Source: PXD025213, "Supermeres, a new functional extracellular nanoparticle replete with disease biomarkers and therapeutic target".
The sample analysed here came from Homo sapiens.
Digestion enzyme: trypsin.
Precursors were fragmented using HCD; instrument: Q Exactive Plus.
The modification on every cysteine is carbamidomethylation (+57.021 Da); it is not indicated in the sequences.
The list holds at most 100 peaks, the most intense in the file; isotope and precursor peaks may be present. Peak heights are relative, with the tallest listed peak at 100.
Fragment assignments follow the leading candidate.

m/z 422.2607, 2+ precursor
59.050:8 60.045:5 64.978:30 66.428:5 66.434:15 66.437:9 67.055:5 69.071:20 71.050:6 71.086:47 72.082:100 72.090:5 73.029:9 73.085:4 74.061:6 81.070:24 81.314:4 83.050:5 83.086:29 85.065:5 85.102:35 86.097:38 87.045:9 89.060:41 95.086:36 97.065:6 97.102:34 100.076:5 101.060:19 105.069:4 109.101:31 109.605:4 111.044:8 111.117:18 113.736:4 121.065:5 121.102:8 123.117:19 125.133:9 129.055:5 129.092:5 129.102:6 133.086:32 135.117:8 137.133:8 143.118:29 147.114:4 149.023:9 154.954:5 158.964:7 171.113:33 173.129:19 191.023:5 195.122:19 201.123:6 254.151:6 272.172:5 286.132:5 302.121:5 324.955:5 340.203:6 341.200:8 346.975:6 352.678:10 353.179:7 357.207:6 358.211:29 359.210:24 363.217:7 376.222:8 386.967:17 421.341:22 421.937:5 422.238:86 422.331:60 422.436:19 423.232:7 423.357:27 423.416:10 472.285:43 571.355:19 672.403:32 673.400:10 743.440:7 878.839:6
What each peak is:
mz,ion
74.06,imm(T)
129.10,y1-H2O
147.11,y1
340.20,b3-H2O
358.21,b3
Putative IDs: {"KQTKPNK": "30%", "VATVSLPR at M+1": "25%"}
The evidence is split between these peptides.
Measured neutral mass: 842.507 Da